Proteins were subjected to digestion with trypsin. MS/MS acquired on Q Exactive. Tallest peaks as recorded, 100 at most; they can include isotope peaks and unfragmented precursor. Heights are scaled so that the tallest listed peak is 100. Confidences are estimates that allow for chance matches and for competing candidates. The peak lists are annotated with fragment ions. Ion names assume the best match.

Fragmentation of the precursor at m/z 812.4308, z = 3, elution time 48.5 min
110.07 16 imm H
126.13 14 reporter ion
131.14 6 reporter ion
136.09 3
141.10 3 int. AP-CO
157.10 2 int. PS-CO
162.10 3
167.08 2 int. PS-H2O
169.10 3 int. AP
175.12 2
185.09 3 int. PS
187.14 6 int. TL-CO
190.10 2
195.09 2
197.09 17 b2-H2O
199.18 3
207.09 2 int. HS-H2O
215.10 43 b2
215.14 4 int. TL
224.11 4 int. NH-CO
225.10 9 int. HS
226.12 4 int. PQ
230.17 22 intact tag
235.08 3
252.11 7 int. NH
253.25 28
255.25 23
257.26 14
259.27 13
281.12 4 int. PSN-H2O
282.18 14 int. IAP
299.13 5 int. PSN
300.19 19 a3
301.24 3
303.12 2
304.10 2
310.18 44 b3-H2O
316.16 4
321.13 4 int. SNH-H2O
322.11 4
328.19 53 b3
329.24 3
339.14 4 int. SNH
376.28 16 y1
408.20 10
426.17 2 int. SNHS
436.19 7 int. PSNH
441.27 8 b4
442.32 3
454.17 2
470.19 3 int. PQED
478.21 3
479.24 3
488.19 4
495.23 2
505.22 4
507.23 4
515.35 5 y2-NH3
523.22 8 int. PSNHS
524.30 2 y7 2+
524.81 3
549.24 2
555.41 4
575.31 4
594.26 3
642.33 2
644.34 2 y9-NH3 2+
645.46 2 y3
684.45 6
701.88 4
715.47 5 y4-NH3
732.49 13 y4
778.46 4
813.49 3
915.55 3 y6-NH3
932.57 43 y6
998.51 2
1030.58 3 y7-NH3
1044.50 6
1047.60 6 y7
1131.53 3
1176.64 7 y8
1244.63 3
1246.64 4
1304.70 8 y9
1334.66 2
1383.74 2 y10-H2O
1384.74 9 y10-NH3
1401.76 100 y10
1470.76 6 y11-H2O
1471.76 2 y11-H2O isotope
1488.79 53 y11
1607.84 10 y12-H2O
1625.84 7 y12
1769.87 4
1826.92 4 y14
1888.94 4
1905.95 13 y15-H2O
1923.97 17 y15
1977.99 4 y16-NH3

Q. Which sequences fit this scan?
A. (ac)-ATLIAPSNHSPQEDAESLRK(tmt) (very high)

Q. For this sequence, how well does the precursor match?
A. The theoretical value, m/z 812.4291, yields a relative error of +2.1 ppm.

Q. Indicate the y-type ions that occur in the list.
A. y1, y3, y4, y6, y7, y8, y9, y10, y11, y12, y14 and y15.

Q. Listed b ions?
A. b2, b3 and b4.

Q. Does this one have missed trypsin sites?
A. 1 (after R19).